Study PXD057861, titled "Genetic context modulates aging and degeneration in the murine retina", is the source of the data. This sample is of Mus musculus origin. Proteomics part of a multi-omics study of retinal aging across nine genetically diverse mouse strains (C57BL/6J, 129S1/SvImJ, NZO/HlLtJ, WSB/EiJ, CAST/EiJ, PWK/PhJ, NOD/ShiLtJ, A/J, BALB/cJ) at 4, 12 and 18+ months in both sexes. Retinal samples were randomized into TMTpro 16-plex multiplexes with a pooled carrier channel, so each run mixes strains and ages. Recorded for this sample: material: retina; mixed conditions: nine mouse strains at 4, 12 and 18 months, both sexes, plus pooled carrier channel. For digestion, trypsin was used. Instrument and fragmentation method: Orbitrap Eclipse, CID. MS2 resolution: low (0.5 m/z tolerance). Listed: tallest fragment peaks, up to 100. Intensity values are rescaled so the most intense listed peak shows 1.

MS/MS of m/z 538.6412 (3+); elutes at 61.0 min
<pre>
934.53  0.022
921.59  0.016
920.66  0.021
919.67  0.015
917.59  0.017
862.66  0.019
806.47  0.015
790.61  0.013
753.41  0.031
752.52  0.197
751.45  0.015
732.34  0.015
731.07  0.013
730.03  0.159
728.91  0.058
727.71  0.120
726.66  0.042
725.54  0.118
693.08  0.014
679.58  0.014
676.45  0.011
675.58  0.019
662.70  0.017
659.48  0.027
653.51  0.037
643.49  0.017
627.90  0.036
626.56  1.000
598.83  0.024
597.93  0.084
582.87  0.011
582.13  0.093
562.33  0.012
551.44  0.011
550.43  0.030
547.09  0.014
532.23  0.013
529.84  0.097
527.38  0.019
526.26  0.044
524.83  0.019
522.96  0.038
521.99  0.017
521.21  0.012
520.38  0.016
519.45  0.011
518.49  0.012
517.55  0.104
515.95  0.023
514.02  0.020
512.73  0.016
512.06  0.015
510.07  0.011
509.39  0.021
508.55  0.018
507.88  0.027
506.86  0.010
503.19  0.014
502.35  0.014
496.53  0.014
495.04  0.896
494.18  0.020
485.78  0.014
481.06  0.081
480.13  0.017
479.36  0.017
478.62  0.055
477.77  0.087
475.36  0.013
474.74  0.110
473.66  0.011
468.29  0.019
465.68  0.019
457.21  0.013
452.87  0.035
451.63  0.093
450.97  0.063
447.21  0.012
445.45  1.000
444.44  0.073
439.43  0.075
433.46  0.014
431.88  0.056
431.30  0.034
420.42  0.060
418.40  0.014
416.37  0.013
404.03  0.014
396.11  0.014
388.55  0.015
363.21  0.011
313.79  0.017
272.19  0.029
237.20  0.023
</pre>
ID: [+304.2071]-GYGAVHVPLSPGR (0.98)
Mods: a TMTpro tag on the N-terminus
Molecular formula: C67[13C]7H117N19[15N]2O19
Bonds covered: 4 of 12
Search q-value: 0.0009
Source protein: B9 domain-containing protein 1 (B9d1, Q9R1S0)
Measured neutral mass: 1612.902 Da
Order taken from the database: G1-A4, P8-R13
Ion assignments: 431.88 y8²⁺; 445.45 b6²⁺; 495.04 b7²⁺; 626.56 y6; 653.51 b4; 725.54 y7; 726.66 y7+i; 752.52 b5; 753.41 b5+i